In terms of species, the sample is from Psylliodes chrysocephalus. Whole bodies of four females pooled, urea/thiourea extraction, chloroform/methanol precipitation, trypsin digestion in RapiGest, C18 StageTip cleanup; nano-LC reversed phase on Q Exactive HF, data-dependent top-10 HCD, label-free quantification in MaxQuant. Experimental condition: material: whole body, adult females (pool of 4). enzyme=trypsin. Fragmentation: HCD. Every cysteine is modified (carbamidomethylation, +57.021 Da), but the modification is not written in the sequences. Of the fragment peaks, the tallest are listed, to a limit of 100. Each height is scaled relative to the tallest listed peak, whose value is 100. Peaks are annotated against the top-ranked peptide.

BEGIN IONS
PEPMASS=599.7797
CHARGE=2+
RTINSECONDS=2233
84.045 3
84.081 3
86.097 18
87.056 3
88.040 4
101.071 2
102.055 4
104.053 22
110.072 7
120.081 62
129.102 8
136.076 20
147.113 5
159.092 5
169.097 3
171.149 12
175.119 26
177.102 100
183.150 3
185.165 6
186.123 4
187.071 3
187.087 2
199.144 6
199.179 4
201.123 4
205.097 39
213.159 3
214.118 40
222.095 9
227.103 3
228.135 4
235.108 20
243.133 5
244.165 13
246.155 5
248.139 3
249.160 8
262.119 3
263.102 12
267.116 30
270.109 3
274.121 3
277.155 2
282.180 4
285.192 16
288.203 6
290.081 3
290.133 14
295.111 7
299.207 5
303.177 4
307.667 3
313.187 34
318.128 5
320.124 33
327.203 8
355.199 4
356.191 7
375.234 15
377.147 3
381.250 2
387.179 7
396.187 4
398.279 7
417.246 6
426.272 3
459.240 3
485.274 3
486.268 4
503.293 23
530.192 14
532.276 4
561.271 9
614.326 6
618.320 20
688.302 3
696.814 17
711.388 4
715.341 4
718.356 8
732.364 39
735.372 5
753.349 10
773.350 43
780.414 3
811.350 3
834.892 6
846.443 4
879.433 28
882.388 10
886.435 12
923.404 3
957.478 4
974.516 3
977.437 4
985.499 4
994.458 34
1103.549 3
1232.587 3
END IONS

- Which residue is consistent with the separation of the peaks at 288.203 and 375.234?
  Difference 87.031, in line with serine (S) (residue mass 87.032).

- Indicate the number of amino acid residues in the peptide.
  10 residues.

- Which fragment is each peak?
  * 175.119 = y1
* 288.203 = y2
* 375.234 = y3
* 503.293 = y4
* 618.320 = y5
* 732.364 = y6
* 879.433 = y7
* 994.458 = y8
* 205.097 = b2
* 320.124 = b3
* 486.268 = y4-NH3
* 715.341 = y6-NH3
* 977.437 = y8-NH3
* 187.087 = b2-H2O
* 177.102 = a2
* 201.123 = int. SI
* 235.108 = int. FD-CO
* 262.119 = int. FN
* 263.102 = int. FD
* 377.147 = int. DFN
* 84.045 = imm. Q-NH3
* 86.097 = imm. L/I
* 87.056 = imm. N
* 88.040 = imm. D
* 101.071 = imm. Q
* 120.081 = imm. F

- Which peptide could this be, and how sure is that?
  GFDFNDQSIR - very strong, 99%
Probably co-isolated: GGVVIPDGMEPK, charge 2, m/z 599.81; its peaks: y1 147.113, b3 214.118, y2 244.165, b4 313.187, b5 426.272, y5 561.271, y7 773.350, y8 886.435, y9 985.499